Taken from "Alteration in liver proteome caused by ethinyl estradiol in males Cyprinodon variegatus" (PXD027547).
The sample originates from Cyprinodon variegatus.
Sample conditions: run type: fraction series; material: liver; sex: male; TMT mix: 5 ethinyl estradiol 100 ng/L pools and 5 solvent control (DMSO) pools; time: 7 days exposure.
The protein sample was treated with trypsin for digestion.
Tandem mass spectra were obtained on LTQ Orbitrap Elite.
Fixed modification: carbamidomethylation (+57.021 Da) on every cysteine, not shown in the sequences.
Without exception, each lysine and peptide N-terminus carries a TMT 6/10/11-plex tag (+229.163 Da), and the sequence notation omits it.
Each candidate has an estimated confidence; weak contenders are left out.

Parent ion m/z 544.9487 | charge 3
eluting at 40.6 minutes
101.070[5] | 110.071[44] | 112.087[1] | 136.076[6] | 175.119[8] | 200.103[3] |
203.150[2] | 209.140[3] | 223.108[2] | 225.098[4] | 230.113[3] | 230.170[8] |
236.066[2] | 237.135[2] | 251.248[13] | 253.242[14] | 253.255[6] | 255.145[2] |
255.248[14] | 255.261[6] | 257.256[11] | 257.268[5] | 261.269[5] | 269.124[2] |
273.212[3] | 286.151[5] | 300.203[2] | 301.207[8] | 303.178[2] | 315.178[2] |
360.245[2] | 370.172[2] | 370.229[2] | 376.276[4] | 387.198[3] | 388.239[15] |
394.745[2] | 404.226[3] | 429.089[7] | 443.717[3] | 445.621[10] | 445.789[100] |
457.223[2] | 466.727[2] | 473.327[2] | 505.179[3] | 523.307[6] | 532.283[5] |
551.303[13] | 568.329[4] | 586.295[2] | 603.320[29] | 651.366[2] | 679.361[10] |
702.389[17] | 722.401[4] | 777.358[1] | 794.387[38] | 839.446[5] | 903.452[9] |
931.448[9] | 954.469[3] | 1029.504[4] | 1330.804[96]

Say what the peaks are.
175.119,y1 +R
303.178,y2 +Q
404.226,y3 +T
532.283,y4 +Q
603.320,y5 +A
702.389,y6 +V
839.446,y7 +H
954.469,y8 +D
301.207,b1 +A
388.239,b2 +S
551.303,b3 +Y
679.361,b4 +Q
794.387,b5 +D
931.448,b6 +H
286.151,y2-NH3
387.198,y3-NH3
586.295,y5-NH3
370.229,b2-H2O
777.358,b5-NH3
457.223,b6-H2O++
273.212,a1
360.245,a2
523.307,a3
651.366,a4
903.452,a6
101.070,immonium Q
110.071,immonium H
112.087,immonium R-NH3
136.076,immonium Y
230.170,whole tag

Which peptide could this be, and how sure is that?
ASYQDHVAQTQR
P(correct): 99%

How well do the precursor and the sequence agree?
The error is +1.5 ppm, given a calculated m/z of 544.9479.

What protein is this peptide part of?
Ribosome binding protein 1a (A0A3Q2ECP7), residues 460 to 471 (other genes whose proteins hold it: 1).

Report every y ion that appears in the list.
y1, y2, y3, y4, y5, y6, y7 and y8.